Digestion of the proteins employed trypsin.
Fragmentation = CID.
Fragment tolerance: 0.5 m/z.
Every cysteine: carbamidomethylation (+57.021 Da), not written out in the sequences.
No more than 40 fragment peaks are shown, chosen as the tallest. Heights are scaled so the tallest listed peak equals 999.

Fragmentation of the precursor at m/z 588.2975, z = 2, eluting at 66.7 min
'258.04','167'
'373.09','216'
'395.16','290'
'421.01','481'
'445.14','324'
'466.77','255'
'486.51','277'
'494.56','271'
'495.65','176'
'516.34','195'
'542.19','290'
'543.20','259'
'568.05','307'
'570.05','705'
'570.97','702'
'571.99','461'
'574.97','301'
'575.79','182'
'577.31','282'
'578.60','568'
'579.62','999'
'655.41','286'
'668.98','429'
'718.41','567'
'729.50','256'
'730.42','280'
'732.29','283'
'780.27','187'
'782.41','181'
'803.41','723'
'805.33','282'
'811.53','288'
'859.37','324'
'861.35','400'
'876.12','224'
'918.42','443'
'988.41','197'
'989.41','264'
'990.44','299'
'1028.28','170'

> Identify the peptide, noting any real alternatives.
WALDICELR
Estimated confidence: 0.98

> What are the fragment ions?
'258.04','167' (b2)
'373.09','216' (none)
'395.16','290' (none)
'421.01','481' (none)
'445.14','324' (none)
'466.77','255' (none)
'486.51','277' (none)
'494.56','271' (none)
'495.65','176' (none)
'516.34','195' (none)
'542.19','290' (none)
'543.20','259' (none)
'568.05','307' (none)
'570.05','705' (none)
'570.97','702' (none)
'571.99','461' (none)
'574.97','301' (none)
'575.79','182' (none)
'577.31','282' (y4)
'578.60','568' (none)
'579.62','999' (prec-H2O²⁺)
'655.41','286' (none)
'668.98','429' (none)
'718.41','567' (none)
'729.50','256' (none)
'730.42','280' (none)
'732.29','283' (none)
'780.27','187' (none)
'782.41','181' (none)
'803.41','723' (none)
'805.33','282' (y6)
'811.53','288' (none)
'859.37','324' (none)
'861.35','400' (none)
'876.12','224' (none)
'918.42','443' (y7)
'988.41','197' (none)
'989.41','264' (y8)
'990.44','299' (none)
'1028.28','170' (none)

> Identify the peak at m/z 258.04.
At m/z 258.04: b2, corresponding to the first 2 residues (WA), charge 1+.